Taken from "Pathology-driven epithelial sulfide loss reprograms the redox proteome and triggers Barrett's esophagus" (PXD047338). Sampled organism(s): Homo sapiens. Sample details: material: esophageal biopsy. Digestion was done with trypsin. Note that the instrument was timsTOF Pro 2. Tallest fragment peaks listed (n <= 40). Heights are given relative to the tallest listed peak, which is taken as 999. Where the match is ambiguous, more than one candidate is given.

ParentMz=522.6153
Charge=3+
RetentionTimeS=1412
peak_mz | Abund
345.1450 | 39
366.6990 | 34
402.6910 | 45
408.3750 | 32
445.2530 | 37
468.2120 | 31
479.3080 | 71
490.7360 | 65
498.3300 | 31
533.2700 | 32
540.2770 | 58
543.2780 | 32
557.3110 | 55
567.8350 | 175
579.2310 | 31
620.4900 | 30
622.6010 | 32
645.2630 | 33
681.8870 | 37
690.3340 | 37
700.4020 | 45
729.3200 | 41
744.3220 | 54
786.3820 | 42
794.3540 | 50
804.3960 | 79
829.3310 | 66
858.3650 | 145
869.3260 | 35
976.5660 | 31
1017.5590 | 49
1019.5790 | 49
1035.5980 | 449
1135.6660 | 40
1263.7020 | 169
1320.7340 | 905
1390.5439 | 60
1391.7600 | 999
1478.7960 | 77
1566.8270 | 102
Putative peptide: SSAGEVPKPRPPSTR
Certainty: 98%
Chemical formula: C66H112N22O22
Calculated mass: 1564.8322 Da
Precursor mass error: -5.2 ppm
Share of listed intensity explained: 67%
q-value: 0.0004
Measured neutral mass: 1564.824 Da
Ion assignments: 557.3110 [y5+], 1035.5980 [y9+], 567.8350 [y10++ +V], 1263.7020 [y11+ +E], 1320.7340 [y12+ +G], 1391.7600 [y13+ +A], 1478.7960 [y14+ +S], 540.2770 [y5-NH3+], 479.3080 [internal-PKPR]